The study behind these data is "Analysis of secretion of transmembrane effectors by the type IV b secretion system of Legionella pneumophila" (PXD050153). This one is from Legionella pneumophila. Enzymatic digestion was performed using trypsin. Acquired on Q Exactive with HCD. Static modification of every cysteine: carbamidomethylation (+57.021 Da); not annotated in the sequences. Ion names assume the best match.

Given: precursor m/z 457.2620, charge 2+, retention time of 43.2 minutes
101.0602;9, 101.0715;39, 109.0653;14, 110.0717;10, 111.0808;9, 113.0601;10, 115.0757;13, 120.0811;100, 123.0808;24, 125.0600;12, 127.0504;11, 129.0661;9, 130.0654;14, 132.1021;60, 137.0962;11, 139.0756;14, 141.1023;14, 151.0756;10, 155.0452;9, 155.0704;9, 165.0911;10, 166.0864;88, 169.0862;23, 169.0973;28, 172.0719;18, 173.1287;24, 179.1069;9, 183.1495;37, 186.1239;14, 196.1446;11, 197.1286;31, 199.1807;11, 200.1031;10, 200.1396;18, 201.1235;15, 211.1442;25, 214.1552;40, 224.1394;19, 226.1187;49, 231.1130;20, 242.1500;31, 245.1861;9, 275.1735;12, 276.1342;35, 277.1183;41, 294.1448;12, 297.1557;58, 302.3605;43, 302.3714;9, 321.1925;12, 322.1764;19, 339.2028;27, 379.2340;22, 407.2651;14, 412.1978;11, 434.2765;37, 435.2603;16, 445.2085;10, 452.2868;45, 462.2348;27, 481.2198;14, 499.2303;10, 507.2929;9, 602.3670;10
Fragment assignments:
120.0811 imm(F)
166.0864 y1
297.1557 int(PAQ)
452.2868 b4
277.1183 y2-NH3
214.1552 a2
101.0715 a1
434.2765 b4-H2O
276.1342 y2-H2O
242.1500 b2
339.2028 b3
462.2348 y4
379.2340 int(PIPA)
322.1764 b3-NH3
224.1394 b2-H2O
435.2603 b4-NH3
294.1448 y2
321.1925 b3-H2O
445.2085 y4-NH3
602.3670 b6-H2O
507.2929 int(PIPAQ)
Assignment: QLPIPAQF (confidence 99%)
PTMs: none; Precursor error: +2.8 ppm; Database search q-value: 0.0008; Measured neutral mass: 912.509 Da; Termini: one end was not made by the enzyme